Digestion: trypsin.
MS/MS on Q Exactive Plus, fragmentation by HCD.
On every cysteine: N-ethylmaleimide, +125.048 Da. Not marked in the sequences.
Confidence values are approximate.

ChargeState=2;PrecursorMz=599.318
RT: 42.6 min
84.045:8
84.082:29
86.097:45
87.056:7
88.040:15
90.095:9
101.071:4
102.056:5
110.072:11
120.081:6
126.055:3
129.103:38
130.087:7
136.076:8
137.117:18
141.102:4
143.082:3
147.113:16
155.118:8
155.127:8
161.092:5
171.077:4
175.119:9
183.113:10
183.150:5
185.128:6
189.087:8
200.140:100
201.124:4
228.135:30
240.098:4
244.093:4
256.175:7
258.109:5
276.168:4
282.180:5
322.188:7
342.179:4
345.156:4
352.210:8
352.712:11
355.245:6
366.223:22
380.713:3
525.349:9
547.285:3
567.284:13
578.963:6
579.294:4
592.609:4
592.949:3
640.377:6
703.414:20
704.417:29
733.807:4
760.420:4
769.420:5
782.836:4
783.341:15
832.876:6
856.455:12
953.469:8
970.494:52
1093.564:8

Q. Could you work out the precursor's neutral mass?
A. Result 1196.621 Da; calc: (m/z − 1.00728) × 2.

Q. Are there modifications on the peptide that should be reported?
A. Yes, the peptide has a heavy SILAC label on K11.

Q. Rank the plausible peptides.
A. NINSEDGLVTK[+8.0142]
Est. probability: 0.99

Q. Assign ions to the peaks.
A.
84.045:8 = Imm-E-H2O
84.082:29 = none
86.097:45 = Imm-L/I
87.056:7 = a1
88.040:15 = Imm-D
90.095:9 = none
101.071:4 = none
102.056:5 = Imm-E
110.072:11 = none
120.081:6 = none
126.055:3 = none
129.103:38 = none
130.087:7 = none
136.076:8 = none
137.117:18 = y1-H2O
141.102:4 = none
143.082:3 = none
147.113:16 = none
155.118:8 = none
155.127:8 = y1
161.092:5 = none
171.077:4 = none
175.119:9 = none
183.113:10 = internal VT-H2O
183.150:5 = none
185.128:6 = none
189.087:8 = none
200.140:100 = a2
201.124:4 = internal VT
228.135:30 = b2
240.098:4 = none
244.093:4 = none
256.175:7 = y2
258.109:5 = none
276.168:4 = none
282.180:5 = none
322.188:7 = none
342.179:4 = b3
345.156:4 = none
352.210:8 = none
352.712:11 = none
355.245:6 = y3
366.223:22 = none
380.713:3 = none
525.349:9 = y5
547.285:3 = none
567.284:13 = none
578.963:6 = none
579.294:4 = none
592.609:4 = none
592.949:3 = none
640.377:6 = y6
703.414:20 = none
704.417:29 = none
733.807:4 = none
760.420:4 = none
769.420:5 = y7
782.836:4 = none
783.341:15 = none
832.876:6 = none
856.455:12 = y8
953.469:8 = y9-NH3
970.494:52 = y9
1093.564:8 = none

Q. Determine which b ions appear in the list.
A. b2 and b3.

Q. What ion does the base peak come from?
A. For m/z 200.140, the assignment is a2: the first 2 residues (NI), charge 1+, minus CO.

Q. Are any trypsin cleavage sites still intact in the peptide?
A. None present.